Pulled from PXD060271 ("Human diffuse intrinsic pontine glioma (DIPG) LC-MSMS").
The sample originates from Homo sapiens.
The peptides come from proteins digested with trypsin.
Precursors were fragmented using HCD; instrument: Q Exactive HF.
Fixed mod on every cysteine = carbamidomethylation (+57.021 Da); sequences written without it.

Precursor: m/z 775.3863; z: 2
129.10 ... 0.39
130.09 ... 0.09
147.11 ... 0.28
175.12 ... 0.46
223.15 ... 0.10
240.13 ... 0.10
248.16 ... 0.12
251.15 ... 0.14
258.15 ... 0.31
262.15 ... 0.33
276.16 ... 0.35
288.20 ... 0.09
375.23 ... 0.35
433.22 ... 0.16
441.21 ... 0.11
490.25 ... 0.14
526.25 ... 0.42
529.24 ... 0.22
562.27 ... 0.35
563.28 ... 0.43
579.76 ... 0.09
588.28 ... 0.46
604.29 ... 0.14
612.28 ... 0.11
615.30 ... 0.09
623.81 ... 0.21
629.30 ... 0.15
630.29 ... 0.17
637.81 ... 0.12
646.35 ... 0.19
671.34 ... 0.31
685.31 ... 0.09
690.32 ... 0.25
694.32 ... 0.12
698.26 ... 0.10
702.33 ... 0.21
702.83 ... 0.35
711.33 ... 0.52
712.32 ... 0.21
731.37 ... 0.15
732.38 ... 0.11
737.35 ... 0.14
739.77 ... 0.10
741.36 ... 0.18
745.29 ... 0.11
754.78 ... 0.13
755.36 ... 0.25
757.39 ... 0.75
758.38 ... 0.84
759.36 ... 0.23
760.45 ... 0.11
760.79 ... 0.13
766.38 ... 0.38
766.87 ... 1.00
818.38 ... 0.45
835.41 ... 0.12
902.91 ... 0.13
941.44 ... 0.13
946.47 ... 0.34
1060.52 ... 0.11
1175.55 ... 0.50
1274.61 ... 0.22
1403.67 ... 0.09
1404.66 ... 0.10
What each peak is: y1+ = 147.11, y2+ = 276.16, y3+ = 375.23, y4+ = 490.25, y5+ = 604.29, y6+ = 732.38, b3+ = 433.22, b4+ = 562.27, b5+ = 690.32, b6+ = 818.38, b7+ = 946.47, b8+ = 1060.52, b9+ = 1175.55, b9++ = 588.28, b10+ = 1274.61, b10++ = 637.81, b11+ = 1403.67, b11++ = 702.33, y1-H2O+ = 129.10, y1-NH3+ = 130.09, y2-H2O+ = 258.15, y10-NH3++ = 615.30, b9-NH3++ = 579.76, b10-NH3++ = 629.30, parent-H2O++ = 766.38, parent-NH3++ = 766.87, b11++ 13C = 702.83
Plausible peptides:
1. RFEEQQKNDVEK | 0.99
Mods: none
Formula: C65H104N20O24
Error: +3.1 ppm
Matched intensity: 48%
From protein: Zinc finger CCHC domain-containing protein 8 (ZCCHC8, Q6NZY4)
Taxon: Homo sapiens
Observed mass: 1548.758 Da